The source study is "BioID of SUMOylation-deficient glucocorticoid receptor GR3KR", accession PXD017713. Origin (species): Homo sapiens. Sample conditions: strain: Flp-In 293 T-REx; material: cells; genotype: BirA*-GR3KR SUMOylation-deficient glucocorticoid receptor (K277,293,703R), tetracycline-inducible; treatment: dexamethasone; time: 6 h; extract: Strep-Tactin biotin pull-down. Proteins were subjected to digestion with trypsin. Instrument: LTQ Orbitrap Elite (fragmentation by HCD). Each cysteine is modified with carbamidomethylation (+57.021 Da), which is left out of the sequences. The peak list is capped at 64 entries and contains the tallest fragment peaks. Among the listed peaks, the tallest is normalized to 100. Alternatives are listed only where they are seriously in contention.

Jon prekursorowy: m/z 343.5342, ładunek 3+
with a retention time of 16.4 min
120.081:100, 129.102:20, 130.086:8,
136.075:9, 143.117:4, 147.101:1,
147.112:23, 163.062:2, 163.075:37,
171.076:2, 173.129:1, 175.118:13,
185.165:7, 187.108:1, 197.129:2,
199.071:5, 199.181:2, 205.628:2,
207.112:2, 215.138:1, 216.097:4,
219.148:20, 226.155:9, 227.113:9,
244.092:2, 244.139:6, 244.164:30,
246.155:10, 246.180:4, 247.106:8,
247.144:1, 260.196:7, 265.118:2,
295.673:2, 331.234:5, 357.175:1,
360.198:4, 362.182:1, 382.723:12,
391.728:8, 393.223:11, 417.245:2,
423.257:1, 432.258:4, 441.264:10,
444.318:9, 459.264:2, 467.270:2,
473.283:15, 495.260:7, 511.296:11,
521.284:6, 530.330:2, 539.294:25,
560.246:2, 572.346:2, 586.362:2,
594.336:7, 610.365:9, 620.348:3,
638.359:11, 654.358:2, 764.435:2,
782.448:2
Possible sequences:
#1 FVSRPPTPK	90%
Elemental formula: C48H77N13O12
Calculated mass: 1027.5815 Da
Precursor mass error: -0.7 ppm
Share of listed intensity explained: 50%
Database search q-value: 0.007
From protein: Probable JmjC domain-containing histone demethylation protein 2C (JMJD1C, Q15652)
Organism: Homo sapiens
Residues whose order the peaks leave open: S3-T7
Annotation:
mz,ion
120.081,F immonium
129.102,y1-H2O
130.086,y1-NH3
147.112,y1
187.108,internal VS
219.148,a2
226.155,y2-H2O
244.139,internal SR
244.164,y2
247.144,b2
382.723,y7-H2O++
391.728,y7++
393.223,b7++
432.258,y8-H2O++
441.264,y8++
764.435,y7-H2O
782.448,y7